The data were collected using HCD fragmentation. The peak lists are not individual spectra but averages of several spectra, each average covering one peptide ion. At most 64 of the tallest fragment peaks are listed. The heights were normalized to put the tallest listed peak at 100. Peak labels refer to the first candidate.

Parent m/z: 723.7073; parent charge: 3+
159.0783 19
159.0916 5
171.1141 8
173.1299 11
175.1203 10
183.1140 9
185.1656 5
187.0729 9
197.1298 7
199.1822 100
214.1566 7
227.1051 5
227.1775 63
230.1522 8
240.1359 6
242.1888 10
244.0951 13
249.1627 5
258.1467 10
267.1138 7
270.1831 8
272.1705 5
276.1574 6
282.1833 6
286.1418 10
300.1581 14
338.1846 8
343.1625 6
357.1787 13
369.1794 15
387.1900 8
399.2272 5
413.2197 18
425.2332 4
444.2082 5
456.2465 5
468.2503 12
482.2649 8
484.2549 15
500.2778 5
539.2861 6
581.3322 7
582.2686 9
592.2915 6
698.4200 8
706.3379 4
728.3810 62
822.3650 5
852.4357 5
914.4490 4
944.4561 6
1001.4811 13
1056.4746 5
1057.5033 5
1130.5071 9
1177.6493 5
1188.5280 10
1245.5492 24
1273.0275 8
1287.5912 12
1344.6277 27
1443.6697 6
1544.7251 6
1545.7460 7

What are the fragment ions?
  276.1574 y2
  413.2197 y3
  484.2549 y4
  728.3810 y6
  914.4490 y7
  1001.4811 y8
  1130.5071 y9
  1245.5492 y10
  1344.6277 y11
  1443.6697 y12
  1544.7251 y13
  227.1775 b2
  258.1467 y2-H2O
  199.1822 a2
  159.0783 int. GE-CO
  171.1141 int. IG
  187.0729 int. GE
  267.1138 int. HE
  286.1418 int. GEV
  300.1581 int. IGE
  387.1900 int. GEVT
  399.2272 int. IGEV
  582.2686 int. PFAHE
  1545.7460 y13 M+1

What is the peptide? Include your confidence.
ILIGEVTVVDESE[Carbamidomethyl]PFAHEK (0.95)

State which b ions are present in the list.
b2.

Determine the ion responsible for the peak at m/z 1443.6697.
m/z 1443.6697, ion y12, the last 12 residues (VVDESEPFAHEK), charge 1+.

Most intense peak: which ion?
m/z 199.1822 is identified as a2, representing the first 2 residues (IL), charge 1+, minus CO.